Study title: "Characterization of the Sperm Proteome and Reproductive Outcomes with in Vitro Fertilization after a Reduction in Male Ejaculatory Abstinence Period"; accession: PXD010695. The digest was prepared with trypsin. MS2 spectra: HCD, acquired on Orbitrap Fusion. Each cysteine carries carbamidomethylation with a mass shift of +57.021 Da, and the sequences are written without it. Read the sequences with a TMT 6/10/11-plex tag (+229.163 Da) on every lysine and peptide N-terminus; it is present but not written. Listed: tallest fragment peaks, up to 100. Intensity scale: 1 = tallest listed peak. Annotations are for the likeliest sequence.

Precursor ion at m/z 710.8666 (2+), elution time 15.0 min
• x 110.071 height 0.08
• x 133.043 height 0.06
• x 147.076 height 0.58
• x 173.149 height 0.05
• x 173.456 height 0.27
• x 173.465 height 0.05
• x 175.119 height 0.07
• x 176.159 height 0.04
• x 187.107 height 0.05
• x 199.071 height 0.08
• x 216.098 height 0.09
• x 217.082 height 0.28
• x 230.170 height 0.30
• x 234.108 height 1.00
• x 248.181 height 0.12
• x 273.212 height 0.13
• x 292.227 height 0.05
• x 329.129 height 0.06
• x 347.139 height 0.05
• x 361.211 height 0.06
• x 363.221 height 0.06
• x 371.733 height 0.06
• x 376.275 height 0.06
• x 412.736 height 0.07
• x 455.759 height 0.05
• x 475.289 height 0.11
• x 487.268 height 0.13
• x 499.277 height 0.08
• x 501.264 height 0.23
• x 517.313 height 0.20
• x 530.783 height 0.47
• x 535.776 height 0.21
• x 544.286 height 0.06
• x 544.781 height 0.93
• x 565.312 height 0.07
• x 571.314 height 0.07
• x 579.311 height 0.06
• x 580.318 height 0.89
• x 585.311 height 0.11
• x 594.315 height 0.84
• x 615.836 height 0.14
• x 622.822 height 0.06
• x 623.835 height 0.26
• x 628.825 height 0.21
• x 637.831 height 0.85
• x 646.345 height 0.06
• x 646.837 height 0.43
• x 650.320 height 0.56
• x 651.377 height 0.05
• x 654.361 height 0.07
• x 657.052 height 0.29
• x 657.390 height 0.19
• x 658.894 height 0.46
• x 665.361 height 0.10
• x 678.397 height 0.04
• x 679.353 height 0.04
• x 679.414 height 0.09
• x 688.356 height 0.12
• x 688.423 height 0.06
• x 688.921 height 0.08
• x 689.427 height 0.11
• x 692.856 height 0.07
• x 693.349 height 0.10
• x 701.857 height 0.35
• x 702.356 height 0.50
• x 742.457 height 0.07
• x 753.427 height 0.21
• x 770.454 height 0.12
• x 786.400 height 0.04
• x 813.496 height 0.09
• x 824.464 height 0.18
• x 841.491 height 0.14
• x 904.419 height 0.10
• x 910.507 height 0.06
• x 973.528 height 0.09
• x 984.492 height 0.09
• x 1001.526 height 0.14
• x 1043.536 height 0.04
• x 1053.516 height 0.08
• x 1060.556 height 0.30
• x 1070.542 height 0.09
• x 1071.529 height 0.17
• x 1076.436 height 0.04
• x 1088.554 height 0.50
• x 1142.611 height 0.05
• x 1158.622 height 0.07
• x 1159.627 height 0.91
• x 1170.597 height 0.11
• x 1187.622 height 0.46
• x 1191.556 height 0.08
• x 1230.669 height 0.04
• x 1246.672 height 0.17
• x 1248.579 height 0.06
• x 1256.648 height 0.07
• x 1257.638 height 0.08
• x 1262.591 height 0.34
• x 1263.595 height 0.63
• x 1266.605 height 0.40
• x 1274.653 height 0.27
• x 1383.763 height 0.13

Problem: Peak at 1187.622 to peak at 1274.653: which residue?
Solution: The gap comes to 87.031. The residue that fits is serine (S), residue mass 87.032.

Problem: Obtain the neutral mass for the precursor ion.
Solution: The calculation (m/z − 1.00728) × 2 returns 1419.719 Da.

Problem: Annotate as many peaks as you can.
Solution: y1 +Q at 147.076 | y2 +S at 234.108 | y9 at 904.419 | b1 +M at 361.211 | b2 +R at 517.313 | b5 +PGV at 770.454 | b6 +A at 841.491 | b7 +C at 1001.526 | b7(2+) at 501.264 | b8 +S at 1088.554 | b8(2+) at 544.781 | b9 +V at 1187.622 | b9(2+) at 594.315 | b10 +S at 1274.653 | b10(2+) at 637.831 | y2-18 at 216.098 | y2-17 at 217.082 | b4-17 at 654.361 | b5-17 at 753.427 | b6-17 at 824.464 | b6-17(2+) at 412.736 | b7-17 at 984.492 | b8-18 at 1070.542 | b8-17 at 1071.529 | b8-18(2+) at 535.776 | b9-17 at 1170.597 | b9-18(2+) at 585.311 | b10-18 at 1256.648 | b10-17 at 1257.638 | b10-18(2+) at 628.825 | a5 at 742.457 | a6 at 813.496 | a7 at 973.528 | a8 at 1060.556 | a9 at 1159.627 | p-18(2+) at 701.857 | p-17(2+) at 702.356 | internal SV at 187.107 | internal CSV-18 at 329.129 | internal CSV at 347.139 | C(cam) immonium at 133.043 | cleaved tag at 230.170

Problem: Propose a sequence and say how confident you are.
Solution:
  MRPGVACSVSQ, firm

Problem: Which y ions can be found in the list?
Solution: y1, y2 and y9.

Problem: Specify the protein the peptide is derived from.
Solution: Large ribosomal subunit protein uL6 (RPL9, P32969), residues 128 to 138.

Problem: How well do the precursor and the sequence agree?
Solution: +1.5 ppm, based on a calculated m/z of 710.8655.